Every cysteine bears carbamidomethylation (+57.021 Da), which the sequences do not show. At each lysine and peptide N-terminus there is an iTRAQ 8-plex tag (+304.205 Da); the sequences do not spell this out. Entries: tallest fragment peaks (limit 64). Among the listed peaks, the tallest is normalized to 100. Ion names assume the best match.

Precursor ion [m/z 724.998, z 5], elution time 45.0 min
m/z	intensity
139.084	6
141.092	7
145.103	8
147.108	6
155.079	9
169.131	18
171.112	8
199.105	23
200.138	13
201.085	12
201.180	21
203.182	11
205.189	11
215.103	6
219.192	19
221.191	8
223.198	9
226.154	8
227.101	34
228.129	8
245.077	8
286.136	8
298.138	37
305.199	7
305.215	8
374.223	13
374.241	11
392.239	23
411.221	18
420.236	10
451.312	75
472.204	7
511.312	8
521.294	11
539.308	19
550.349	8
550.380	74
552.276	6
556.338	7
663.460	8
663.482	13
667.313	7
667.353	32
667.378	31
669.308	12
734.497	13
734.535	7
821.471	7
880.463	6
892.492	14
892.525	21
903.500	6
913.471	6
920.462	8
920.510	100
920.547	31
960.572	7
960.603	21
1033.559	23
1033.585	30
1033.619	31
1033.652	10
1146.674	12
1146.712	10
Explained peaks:
- 155.079: int(GP)
- 171.112: int(IG)
- 199.105: int(TP)
- 201.085: int(AE)
- 227.101: int(PE)
- 245.077: int(ED)
- 286.136: int(DVA)
- 298.138: int(PEA)
- 392.239: b1
- 411.221: int(PEAI)
- 451.312: y1
- 511.312: a2
- 521.294: b2-H2O
- 539.308: b2
- 550.380: y2
- 663.460: y3
- 667.353: b3
- 734.497: y4
- 920.510: b6
- 960.603: y6
- 1033.585: b7
- 1146.674: b8
Candidate: SFQGPVLIGSSQGGVNIEDVAAETPEAIVK
Match confidence: probable, 90%
Other possibilities: none close
Elemental formula: C146[13C]14H262N40[15N]2O52
Theoretical neutral mass: 3619.9559 Da
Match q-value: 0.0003
Precursor neutral mass: 3619.954 Da
Order taken from the database: G4-V6, G9-T24, P25-E26

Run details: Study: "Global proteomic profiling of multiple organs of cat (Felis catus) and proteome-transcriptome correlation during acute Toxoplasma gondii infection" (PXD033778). The sample was obtained from Felis catus. Sample details: time: 7 days post-infection. Digestion of the proteins employed trypsin. Data acquired on TripleTOF 5600.